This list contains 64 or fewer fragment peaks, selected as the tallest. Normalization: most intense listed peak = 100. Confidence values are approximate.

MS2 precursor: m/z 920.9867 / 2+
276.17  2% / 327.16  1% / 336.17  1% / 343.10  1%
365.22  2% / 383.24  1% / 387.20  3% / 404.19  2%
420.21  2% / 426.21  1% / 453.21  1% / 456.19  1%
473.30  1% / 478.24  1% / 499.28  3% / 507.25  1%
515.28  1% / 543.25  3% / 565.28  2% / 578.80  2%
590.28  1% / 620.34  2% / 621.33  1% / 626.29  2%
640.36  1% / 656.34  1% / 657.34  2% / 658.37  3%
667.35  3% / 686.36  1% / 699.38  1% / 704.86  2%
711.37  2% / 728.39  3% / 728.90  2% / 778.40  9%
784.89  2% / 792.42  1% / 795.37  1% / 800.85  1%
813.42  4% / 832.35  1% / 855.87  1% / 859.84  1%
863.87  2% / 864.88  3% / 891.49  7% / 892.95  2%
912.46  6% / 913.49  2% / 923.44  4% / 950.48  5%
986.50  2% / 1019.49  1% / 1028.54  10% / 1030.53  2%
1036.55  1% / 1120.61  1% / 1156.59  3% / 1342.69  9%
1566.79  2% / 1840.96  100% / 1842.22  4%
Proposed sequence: ASVQLWQHLGTLSTGSR (prob. 99%)
Monoisotopic mass: 1839.9591 Da
Explained intensity: 71%
From protein: IQ domain-containing protein N (Iqcn, A0A1D5RMD1)
Organism: Mus musculus
Measured neutral mass: 1839.959 Da
Order taken from the database: A1-V3, T14-R17
Ion assignments:
276.17  2% = none / 327.16  1% = none / 336.17  1% = none / 343.10  1% = none
365.22  2% = none / 383.24  1% = none / 387.20  3% = none / 404.19  2% = none
420.21  2% = y4 / 426.21  1% = none / 453.21  1% = none / 456.19  1% = none
473.30  1% = none / 478.24  1% = none / 499.28  3% = b5 / 507.25  1% = y5
515.28  1% = none / 543.25  3% = none / 565.28  2% = int. LWQH / 578.80  2% = y11++
590.28  1% = none / 620.34  2% = y6 / 621.33  1% = none / 626.29  2% = none
640.36  1% = none / 656.34  1% = none / 657.34  2% = none / 658.37  3% = none
667.35  3% = b6-H2O / 686.36  1% = none / 699.38  1% = none / 704.86  2% = none
711.37  2% = b13++ / 728.39  3% = y13++ / 728.90  2% = none / 778.40  9% = y8
784.89  2% = none / 792.42  1% = y14++ / 795.37  1% = none / 800.85  1% = none
813.42  4% = b7 / 832.35  1% = none / 855.87  1% = none / 859.84  1% = none
863.87  2% = none / 864.88  3% = none / 891.49  7% = y9 / 892.95  2% = none
912.46  6% = precursor-NH3++ / 913.49  2% = none / 923.44  4% = none / 950.48  5% = b8
986.50  2% = none / 1019.49  1% = none / 1028.54  10% = y10 / 1030.53  2% = none
1036.55  1% = none / 1120.61  1% = b10 / 1156.59  3% = y11 / 1342.69  9% = y12
1566.79  2% = y14-NH3 / 1840.96  100% = precursor / 1842.22  4% = none

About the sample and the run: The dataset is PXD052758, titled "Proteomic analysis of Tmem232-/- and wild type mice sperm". Source species: Mus musculus. Recorded for this sample: material: sperm from caudal epididymis; time: 8 weeks old; multiplexed genotypes: Tmem232 knockout and wild type. Digestion: trypsin. Mass spectrometer: timsTOF Pro. Peaks come from MaxQuant's processed lists, in which most multiply charged fragments are given as 1+.